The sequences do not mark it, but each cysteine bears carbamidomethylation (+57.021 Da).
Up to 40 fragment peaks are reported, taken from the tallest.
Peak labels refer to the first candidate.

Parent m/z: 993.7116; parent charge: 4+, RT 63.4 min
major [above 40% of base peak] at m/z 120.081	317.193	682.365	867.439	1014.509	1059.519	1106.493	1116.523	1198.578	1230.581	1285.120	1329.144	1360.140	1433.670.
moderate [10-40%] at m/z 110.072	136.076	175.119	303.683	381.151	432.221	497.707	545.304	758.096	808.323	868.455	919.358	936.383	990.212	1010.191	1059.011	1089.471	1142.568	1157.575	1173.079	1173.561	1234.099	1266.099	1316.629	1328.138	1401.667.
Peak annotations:
- 110.072: imm(H)
- 120.081: imm(F)
- 136.076: imm(Y)
- 175.119: y1
- 317.193: y3
- 381.151: b3
- 432.221: y4
- 545.304: y5
- 682.365: y6
- 808.323: b6
- 867.439: y8
- 919.358: b7-NH3
- 936.383: b7
- 1014.509: y9
- 1059.011: y18²⁺
- 1089.471: b9-NH3
- 1106.493: b9
- 1116.523: y19²⁺
- 1142.568: y10
- 1198.578: y21-CH4SO²⁺
- 1230.581: y21²⁺
- 1234.099: y22-CH4SO²⁺
- 1266.099: y22²⁺
- 1316.629: y23²⁺
- 1328.138: y24-CH4SO²⁺
- 1360.140: y24²⁺
- 1401.667: y25-CH4SO²⁺
- 1433.670: y25²⁺
First choice: QDHTYYQGLFSTADLDSM(+15.99)LRNEEVQFGQHLDAAR, 0.99
Modifications: oxidation on M18
Formula: C171H255N49O59S
Bonds covered: 18 of 33
Protein: Ribosomal oxygenase 1 (RIOX1, Q9H6W3)

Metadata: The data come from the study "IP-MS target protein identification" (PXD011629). Recorded for this sample: material: SDS-PAGE gel band of immunoprecipitate; treatment: immunoprecipitation with monoclonal antibody; extract: antibody pull-down, in-gel digest. Protein cleavage by trypsin. Fragmentation was done with HCD.